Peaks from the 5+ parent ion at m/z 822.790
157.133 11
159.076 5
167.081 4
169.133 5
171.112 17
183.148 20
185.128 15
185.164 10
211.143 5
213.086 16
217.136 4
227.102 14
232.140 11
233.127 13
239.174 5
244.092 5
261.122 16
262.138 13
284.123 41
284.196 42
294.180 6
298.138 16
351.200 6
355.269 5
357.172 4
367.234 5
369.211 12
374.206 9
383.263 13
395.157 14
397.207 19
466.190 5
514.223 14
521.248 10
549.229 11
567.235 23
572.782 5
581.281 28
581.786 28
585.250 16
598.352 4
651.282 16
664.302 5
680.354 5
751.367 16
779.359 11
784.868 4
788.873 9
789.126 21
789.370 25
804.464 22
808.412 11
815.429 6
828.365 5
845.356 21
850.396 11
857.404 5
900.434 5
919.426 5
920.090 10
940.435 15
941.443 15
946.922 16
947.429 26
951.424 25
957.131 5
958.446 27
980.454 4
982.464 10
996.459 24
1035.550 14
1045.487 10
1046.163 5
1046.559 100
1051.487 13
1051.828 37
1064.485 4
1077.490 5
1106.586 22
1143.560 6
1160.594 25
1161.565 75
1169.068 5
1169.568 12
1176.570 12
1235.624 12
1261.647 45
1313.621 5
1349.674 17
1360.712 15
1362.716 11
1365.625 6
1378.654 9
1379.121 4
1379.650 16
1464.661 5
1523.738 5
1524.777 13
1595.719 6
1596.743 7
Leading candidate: GPEC[+57.0215]TPYLPNAIFSNNPFIRPDDYGIPITAQHHDDK
Est. probability: 0.90
Runners-up: none
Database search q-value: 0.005
Assignments:
262.138,y2
284.123,b3
514.223,y4
572.782,y10-NH3(2+)
581.281,y10(2+)
581.786,y10(2+) isotope
651.282,y5
951.424,y8
980.454,y17-H2O(2+)
1143.560,y10-H2O
1161.565,y10
1313.621,b12
1523.738,b27(2+)

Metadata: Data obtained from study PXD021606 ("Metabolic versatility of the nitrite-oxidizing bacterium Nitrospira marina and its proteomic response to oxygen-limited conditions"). Sample origin: Nitrospira marina Nb-295. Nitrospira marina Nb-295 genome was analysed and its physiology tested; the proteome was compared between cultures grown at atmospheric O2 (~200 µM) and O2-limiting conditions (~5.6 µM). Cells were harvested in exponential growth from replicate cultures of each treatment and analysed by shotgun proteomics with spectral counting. Sample details: strain: Nb-295; material: cells. Enzyme used for proteolysis: trypsin. The instrument in this experiment was Q Exactive.